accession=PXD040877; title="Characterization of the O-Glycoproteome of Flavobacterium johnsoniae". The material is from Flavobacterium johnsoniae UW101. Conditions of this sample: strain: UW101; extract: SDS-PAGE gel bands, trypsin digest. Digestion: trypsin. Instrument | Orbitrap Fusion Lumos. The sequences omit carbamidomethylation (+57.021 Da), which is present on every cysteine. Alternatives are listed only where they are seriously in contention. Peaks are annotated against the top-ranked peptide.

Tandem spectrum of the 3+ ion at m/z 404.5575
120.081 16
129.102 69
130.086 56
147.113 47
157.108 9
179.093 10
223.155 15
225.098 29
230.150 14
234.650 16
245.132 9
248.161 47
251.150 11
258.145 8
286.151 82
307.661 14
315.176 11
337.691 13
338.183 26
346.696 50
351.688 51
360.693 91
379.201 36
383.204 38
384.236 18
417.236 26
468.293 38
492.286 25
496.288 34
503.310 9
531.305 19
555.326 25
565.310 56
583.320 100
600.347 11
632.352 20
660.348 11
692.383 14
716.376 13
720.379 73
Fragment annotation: 147.11 (y1) | 248.16 (y2) | 379.20 (y3) | 492.29 (y4) | 315.18 (y5²⁺) | 716.38 (y6) | 286.15 (b2) | 383.20 (b3) | 496.29 (b4) | 583.32 (b5) | 720.38 (b6) | 360.69 (b6²⁺) | 417.24 (b7²⁺) | 129.10 (y1-H2O) | 130.09 (y1-NH3) | 230.15 (y2-H2O) | 565.31 (b5-H2O) | 351.69 (b6-H2O²⁺) | 468.29 (a4) | 555.33 (a5) | 692.38 (a6) | 223.16 (HI-CO internal) | 225.10 (SH internal) | 245.13 (IM internal) | 251.15 (HI internal) | 338.18 (ISH internal)
Rank 1: REPISHIMTK
Reliability: firm, 99%
Not ruled out: none
PTMs: none
Mass error: +1.2 ppm
Explained intensity: 82%
Source protein: CBS domain containing protein (Fjoh_1068, A5FL09)
Location: 4-13
Organism: Flavobacterium johnsoniae
Stretches of unproven order: R1-E2